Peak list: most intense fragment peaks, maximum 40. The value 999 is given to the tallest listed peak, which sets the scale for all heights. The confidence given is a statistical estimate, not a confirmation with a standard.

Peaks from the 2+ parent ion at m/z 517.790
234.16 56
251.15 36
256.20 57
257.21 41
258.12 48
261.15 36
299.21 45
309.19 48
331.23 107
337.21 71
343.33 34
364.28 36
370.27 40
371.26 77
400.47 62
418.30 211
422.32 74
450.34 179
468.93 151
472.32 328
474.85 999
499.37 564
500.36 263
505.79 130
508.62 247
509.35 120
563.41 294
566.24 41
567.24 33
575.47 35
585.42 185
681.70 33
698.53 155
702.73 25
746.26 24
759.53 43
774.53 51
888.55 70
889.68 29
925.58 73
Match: AGAHIIPNNK
Match probability: 0.99
Monoisotopic mass: 1033.5669 Da
Explained intensity: 38%
Cleavages seen: 6 of 9
From protein: Ribonuclease J 2 (rnj2, Q99UJ7)
Protein positions: 354-363
Order taken from the database: A1-A3, P7-N8
Assigned peaks:
234.16 56 ?
251.15 36 ?
256.20 57 ?
257.21 41 ?
258.12 48 ?
261.15 36 y2
299.21 45 ?
309.19 48 a4
331.23 107 ?
337.21 71 b4
343.33 34 ?
364.28 36 ?
370.27 40 ?
371.26 77 ?
400.47 62 ?
418.30 211 y7^2
422.32 74 a5
450.34 179 b5
468.93 151 ?
472.32 328 y4
474.85 999 ?
499.37 564 ?
500.36 263 ?
505.79 130 ?
508.62 247 p-H2O^2
509.35 120 ?
563.41 294 b6
566.24 41 ?
567.24 33 ?
575.47 35 ?
585.42 185 y5
681.70 33 ?
698.53 155 y6
702.73 25 ?
746.26 24 ?
759.53 43 ?
774.53 51 b8
888.55 70 b9
889.68 29 b9+i
925.58 73 ?

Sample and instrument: Organism: Staphylococcus aureus subsp. aureus str. Newman. Recorded for this sample: strain: Newman; material: cells; medium: chemically defined medium without methionine; treatment: methionine addition after methionine deprivation; dose: 10 mM methionine. Proteins were cut into peptides with trypsin. Fragment masses are of low resolution, good to about 0.5 m/z.